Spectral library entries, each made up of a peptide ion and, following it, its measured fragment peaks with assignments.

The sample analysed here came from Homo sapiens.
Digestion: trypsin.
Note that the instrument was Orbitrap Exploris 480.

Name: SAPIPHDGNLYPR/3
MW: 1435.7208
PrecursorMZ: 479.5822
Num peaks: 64
101.006 70
103.021 691
104.053 97
107.086 75
110.071 153 immonium H
115.021 134
120.081 233
121.032 165
125.096 569
129.102 135
131.082 468 a(2)
134.994 240
135.048 70
136.076 150 immonium Y
147.113 96
159.077 193 b(2)
160.043 337
162.022 113
176.020 136
178.053 691
179.048 813
180.049 152
183.014 69
183.149 298
192.015 230
203.020 96
205.035 177
210.025 499
211.144 112
223.046 134
233.059 69
235.120 105
244.064 72
247.111 359
269.034 88
272.173 84 y(2)
285.126 78
308.091 107
332.128 999
341.039 72
350.138 882
393.719 164
404.149 437
421.216 75
426.891 308 y(11)³⁺
435.238 76 y(3)
470.761 66
486.240 201 y(8)²⁺
491.232 81
525.761 69 y(9)-H2O²⁺
526.254 65 y(9)-NH3²⁺
534.765 998 y(9)²⁺
591.308 74 y(10)²⁺
609.351 120
639.836 114 y(11)²⁺
695.348 101
718.363 121 b(7)
719.388 80 y(6)
740.394 69
745.407 70
786.431 79
810.406 69
834.411 179 y(7)
1068.522 148 y(9)
Match confidence: 99%

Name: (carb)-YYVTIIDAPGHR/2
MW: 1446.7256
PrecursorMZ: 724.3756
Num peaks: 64
101.071 31
102.055 53
103.021 24
110.071 56 immonium H
120.081 137
129.102 113
134.993 32
136.076 479 immonium Y
143.118 36
159.092 33
173.128 23 internal VT-CO
175.119 73 y(1)
178.053 109
179.081 229 a(1)
187.144 40 internal TI-CO
201.123 70 internal VT
203.019 20
207.076 330 b(1)
210.025 92
215.139 38 internal TI
235.145 45 internal YV-CO
263.138 30 internal YV
296.197 27
299.139 55
327.134 79
346.176 68 internal YVT-H2O
364.187 53 internal YVT
370.140 731 b(2)
426.202 23
439.745 21 y(8)²⁺
441.212 27 a(3)
466.252 241 y(4)
469.208 270 b(3)
490.270 59 y(9)²⁺
509.239 46
527.249 38
537.290 451 y(5)
539.804 62 y(10)²⁺
552.245 450 b(4)-H2O
570.256 195 b(4)
612.332 22 y(11)-H2O²⁺
621.336 64 y(11)²⁺
622.324 20
652.317 502 y(6)
665.331 255 b(5)-H2O
683.343 43 b(5)
702.863 50
715.367 47 parent-H2O²⁺
715.855 43 parent-NH3²⁺
765.401 893 y(7)
796.428 27 b(6)
803.415 27
878.485 486 y(8)
902.481 27
906.966 20
907.454 22
908.157 32
908.491 29
961.518 27 y(9)-H2O
962.512 30 y(9)-NH3
979.533 999 y(9)
1020.507 23
1078.600 274 y(10)
1241.664 70 y(11)
Match confidence: 90%